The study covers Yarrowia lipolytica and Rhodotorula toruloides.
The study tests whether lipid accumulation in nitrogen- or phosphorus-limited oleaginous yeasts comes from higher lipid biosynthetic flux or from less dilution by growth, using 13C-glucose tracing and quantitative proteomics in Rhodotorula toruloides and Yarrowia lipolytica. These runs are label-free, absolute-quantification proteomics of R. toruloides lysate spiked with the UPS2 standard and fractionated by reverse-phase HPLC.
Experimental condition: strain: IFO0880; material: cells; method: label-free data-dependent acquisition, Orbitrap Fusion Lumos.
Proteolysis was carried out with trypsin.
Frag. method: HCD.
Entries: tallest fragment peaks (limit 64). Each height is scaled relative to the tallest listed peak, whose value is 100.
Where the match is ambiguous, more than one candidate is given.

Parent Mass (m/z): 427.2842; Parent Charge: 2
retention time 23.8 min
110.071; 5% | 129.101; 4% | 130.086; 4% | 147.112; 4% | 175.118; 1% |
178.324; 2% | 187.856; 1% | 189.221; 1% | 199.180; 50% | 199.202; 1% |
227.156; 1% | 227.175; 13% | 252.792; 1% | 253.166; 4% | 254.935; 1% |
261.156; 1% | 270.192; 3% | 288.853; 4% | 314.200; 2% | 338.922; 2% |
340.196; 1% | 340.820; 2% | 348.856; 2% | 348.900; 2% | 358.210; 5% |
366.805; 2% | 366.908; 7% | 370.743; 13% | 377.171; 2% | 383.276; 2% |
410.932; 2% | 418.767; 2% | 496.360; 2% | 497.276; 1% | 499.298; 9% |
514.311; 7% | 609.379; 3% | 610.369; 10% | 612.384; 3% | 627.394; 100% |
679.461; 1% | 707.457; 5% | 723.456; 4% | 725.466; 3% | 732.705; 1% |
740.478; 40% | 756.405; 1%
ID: IILRPNK [75%]; alternatively LLIRPNK [20%]
The I/L forms fit the peaks equally well.
Annotation (best match):
| m/z | ion |
|---|---|
| 147.112 | y1 |
| 261.156 | y2 |
| 358.210 | y3 |
| 514.311 | y4 |
| 627.394 | y5 |
| 314.200 | y5++ |
| 740.478 | y6 |
| 370.743 | y6++ |
| 227.175 | b2 |
| 496.360 | b4 |
| 707.457 | b6 |
| 129.101 | y1-H2O |
| 130.086 | y1-NH3 |
| 340.196 | y3-H2O |
| 610.369 | y5-NH3 |
| 723.456 | y6-NH3 |
| 199.180 | a2 |
| 679.461 | a6 |
| 418.767 | precursor-NH3++ |
| 270.192 | internal LR |
| 383.276 | internal ILR |